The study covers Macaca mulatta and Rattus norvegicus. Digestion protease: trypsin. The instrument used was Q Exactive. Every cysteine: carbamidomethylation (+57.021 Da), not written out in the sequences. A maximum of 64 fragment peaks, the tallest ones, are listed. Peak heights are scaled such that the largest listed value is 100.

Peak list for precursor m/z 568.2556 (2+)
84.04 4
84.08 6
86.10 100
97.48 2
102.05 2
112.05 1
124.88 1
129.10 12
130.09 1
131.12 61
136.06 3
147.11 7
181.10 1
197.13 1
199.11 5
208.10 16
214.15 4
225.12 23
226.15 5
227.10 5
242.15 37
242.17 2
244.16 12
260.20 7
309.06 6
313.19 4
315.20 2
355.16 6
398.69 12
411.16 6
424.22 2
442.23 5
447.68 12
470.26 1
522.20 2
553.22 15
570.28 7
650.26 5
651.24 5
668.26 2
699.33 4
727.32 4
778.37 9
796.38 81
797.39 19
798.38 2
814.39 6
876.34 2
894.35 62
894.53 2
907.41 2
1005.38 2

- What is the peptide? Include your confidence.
  1) LQPEQES[Phospho]PK | 0.99

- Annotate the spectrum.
  147.11 [y1] | 244.16 [y2] | 411.16 [y3] | 668.26 [y5] | 894.35 [y7] | 447.68 [y7^2] | 242.15 [b2] | 129.10 [y1-H2O] | 130.09 [y1-NH3] | 226.15 [y2-H2O] | 313.19 [y3-H3PO4] | 442.23 [y4-H3PO4] | 522.20 [y4-H2O] | 570.28 [y5-H3PO4] | 650.26 [y5-H2O] | 651.24 [y5-NH3] | 699.33 [y6-H3PO4] | 796.38 [y7-H3PO4] | 876.34 [y7-H2O] | 398.69 [y7-H3PO4^2] | 1005.38 [y8-NH3] | 225.12 [b2-NH3] | 214.15 [a2] | 199.11 [internal-PE-CO] | 227.10 [internal-PE] | 355.16 [internal-QPE] | 84.04 [imm E-H2O] | 84.08 [imm K-NH3] | 86.10 [imm L/I] | 102.05 [imm E]

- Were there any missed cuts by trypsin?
  Missed cleavages: none.